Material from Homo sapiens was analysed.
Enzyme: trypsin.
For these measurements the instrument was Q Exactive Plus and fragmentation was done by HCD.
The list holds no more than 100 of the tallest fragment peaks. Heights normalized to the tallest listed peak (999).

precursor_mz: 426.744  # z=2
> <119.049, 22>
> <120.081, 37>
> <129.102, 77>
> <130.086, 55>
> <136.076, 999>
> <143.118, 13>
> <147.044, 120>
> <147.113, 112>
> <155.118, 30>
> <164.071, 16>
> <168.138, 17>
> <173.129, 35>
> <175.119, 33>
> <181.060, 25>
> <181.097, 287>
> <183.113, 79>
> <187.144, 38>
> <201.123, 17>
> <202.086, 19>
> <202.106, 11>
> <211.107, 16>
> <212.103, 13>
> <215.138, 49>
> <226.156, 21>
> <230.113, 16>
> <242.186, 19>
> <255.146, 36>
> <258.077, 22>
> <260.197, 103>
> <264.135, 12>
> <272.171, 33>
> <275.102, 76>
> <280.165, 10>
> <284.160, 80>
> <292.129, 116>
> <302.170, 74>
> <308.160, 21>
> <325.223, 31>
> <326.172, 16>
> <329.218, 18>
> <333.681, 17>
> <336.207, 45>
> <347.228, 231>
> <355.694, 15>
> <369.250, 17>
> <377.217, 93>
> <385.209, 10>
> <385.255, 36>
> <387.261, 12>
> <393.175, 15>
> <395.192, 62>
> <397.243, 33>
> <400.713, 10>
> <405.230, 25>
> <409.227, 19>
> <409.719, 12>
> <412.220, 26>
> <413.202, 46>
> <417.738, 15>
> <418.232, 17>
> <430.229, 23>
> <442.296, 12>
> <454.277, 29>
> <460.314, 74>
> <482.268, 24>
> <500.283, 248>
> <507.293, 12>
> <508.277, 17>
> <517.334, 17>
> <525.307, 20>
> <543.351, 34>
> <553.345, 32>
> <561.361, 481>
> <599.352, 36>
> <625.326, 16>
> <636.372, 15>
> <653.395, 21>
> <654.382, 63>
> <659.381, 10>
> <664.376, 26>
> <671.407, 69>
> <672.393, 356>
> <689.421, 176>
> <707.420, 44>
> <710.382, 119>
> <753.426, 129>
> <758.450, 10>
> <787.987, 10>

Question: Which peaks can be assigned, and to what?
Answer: y1 +K = 147.113 | y2 +L = 260.197 | y3 +S = 347.228 | y4 +L = 460.314 | y5 +T = 561.361 | y6 +Q = 689.421 | b2 +YQ = 292.129 | b3 +T = 393.175 | y1-H2O = 129.102 | y1-NH3 = 130.086 | y2-H2O = 242.186 | y3-H2O = 329.218 | y5-H2O = 543.351 | y6-H2O = 671.407 | y6-NH3 = 672.393 | y6-H2O++ = 336.207 | b2-NH3 = 275.102 | a2 = 264.135 | parent-H2O++ = 417.738 | parent-NH3++ = 418.232 | internal LS-CO = 173.129 | internal LS-H2O = 183.113 | internal TL-CO = 187.144 | internal LS = 201.123 | internal QT-H2O = 212.103 | internal TL = 215.138 | internal QT = 230.113 | internal TLS-H2O = 284.160 | internal TLS = 302.170 | internal QTLS = 430.229 | immonium Y = 136.076

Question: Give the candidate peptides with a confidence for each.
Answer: YQTLSLK (prob. 99%)

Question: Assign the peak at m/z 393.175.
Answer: Ion b3 is the peak at m/z 393.175: the first 3 residues (YQT), charge 1+.

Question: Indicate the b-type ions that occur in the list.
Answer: b2 and b3.

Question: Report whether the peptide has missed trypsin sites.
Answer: None.